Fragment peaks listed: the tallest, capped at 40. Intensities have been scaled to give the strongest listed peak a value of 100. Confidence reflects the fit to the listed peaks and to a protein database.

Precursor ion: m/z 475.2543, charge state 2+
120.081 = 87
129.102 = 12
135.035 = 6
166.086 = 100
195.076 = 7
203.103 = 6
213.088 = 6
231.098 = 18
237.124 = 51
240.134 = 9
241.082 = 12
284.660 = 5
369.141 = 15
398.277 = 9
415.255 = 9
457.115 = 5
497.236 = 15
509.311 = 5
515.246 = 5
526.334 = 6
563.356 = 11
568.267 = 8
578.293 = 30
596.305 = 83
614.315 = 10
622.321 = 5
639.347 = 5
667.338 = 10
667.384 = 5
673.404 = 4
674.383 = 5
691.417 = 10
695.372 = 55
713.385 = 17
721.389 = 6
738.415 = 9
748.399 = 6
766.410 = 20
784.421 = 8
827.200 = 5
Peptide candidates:
#1 EEQKVVAF 0.99
Modified residues: none; Elemental formula: C43H68N10O14; Explained intensity: 76%; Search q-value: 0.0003; Protein's organism: Homo sapiens; Neutral mass: 948.494 Da
Peaks accounted for: 166.086 [y1], 237.124 [y2], 563.356 [y5], 691.417 [y6], 515.246 [b4], 614.315 [b5], 713.385 [b6], 784.421 [b7], 674.383 [y6-NH3], 241.082 [b2-H2O], 369.141 [b3-H2O], 497.236 [b4-H2O], 596.305 [b5-H2O], 695.372 [b6-H2O], 766.410 [b7-H2O], 231.098 [a2], 398.277 [int. KVVA], 120.081 [immonium F]

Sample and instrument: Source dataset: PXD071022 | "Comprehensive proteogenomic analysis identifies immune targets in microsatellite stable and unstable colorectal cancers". In terms of species, the sample is from Homo sapiens. Note that the peptides were measured with no protease digestion. Instrument = Orbitrap Ascend.